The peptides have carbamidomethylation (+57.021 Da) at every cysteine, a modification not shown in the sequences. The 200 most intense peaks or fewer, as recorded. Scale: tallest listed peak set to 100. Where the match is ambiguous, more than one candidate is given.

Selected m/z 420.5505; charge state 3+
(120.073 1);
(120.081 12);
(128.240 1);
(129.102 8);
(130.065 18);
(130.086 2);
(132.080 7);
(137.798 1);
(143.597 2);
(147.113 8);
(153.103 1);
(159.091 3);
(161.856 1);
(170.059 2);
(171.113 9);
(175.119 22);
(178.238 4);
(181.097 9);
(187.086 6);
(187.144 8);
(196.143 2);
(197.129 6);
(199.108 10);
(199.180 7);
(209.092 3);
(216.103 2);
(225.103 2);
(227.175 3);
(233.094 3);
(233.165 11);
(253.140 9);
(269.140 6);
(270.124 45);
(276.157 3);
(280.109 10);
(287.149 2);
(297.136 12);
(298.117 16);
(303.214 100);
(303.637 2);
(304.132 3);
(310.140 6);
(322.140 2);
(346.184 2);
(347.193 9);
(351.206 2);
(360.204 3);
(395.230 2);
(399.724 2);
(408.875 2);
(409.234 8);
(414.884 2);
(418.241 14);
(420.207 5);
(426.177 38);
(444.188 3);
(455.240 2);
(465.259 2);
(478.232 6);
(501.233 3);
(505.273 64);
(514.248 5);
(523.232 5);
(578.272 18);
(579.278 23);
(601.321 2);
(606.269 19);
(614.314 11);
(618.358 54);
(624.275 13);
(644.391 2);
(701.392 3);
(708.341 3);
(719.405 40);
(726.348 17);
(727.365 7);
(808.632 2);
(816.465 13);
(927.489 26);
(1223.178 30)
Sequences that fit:
1. QWEPTLSDKR, probability 99%
Modified residues: none; Precursor mass error: -0.7 ppm; Bond coverage: 7 of 9; Species: Trichoplusia ni; Precursor neutral mass: 1258.630 Da; Stretches of unproven order: Q1-E3
Fragment ions: 303.214: y2, 505.273: y4, 618.358: y5, 719.405: y6, 426.177: b3-H2O, 927.489: y8-H2O, 175.119: y1, 298.117: b2-NH3, 418.241: y3, 624.275: b5-H2O, 816.465: y7, 297.136: b2-H2O, 199.108: internal-PT, 171.113: internal-PT-CO, 253.140: y4++, 181.097: internal-PT-H2O, 514.248: internal-PTLSD, 523.232: b4-H2O, 701.392: y6-H2O, 159.091: imm. W, 360.204: y6++, 444.188: b3, 287.149: a2, 399.724: y7-H2O++, 143.597: y2-NH3++

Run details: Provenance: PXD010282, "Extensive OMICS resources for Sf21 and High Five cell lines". The study's record names Spodoptera frugiperda and Trichoplusia ni. Recorded for this sample: strain: High Five; material: cells; extract: tryptic peptides, high pH reversed-phase prefractionated; method: MaxQuant Andromeda peak list, HCD FTMS. enzyme=trypsin. The peak lists were processed by MaxQuant, which moves fragments of known charge to their 1+ m/z.